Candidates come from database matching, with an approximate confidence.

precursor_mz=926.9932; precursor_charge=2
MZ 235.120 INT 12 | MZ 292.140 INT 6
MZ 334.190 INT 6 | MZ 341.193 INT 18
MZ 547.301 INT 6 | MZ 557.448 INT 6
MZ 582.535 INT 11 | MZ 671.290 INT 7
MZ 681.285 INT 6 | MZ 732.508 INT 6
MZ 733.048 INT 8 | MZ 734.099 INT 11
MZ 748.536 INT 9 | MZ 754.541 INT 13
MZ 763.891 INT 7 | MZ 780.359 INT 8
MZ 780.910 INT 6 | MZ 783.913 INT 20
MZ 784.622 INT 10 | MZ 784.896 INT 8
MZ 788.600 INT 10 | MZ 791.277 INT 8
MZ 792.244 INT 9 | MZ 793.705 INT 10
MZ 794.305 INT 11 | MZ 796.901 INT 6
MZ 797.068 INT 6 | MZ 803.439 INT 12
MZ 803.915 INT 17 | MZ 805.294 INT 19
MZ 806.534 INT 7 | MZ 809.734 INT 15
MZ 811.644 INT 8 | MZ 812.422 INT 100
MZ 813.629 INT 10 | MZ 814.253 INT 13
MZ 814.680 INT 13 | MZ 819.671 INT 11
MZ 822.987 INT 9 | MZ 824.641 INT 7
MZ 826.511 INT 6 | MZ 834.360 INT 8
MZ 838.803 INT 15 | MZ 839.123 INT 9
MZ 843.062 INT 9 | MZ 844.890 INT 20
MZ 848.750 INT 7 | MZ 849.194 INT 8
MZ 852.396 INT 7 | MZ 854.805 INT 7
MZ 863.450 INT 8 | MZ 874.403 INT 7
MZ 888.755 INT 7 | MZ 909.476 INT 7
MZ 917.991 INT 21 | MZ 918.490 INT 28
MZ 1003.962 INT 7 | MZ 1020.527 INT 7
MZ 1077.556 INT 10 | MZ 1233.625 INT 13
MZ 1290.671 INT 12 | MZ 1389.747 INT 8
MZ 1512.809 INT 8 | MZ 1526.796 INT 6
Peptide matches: {"TKPHVNVGTIGH(+57.02)VDHGK": "30%", "anything else": "70%"}
Precursor neutral mass: 1851.972 Da
Fragment assignments:
334.19: int. PHV
341.19: y3
547.30: int. PHVNV
763.89: y14(2+)
803.44: y15-18(2+)
803.92: y15-17(2+)
812.42: y15(2+)
917.99: precursor-18(2+)
918.49: precursor-17(2+)
1020.53: y9
1077.56: y10
1290.67: y12
1389.75: y13
1512.81: b14
1526.80: y14

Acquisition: Proteins were cut into peptides with trypsin. MS/MS on LTQ Orbitrap Elite, fragmentation by HCD.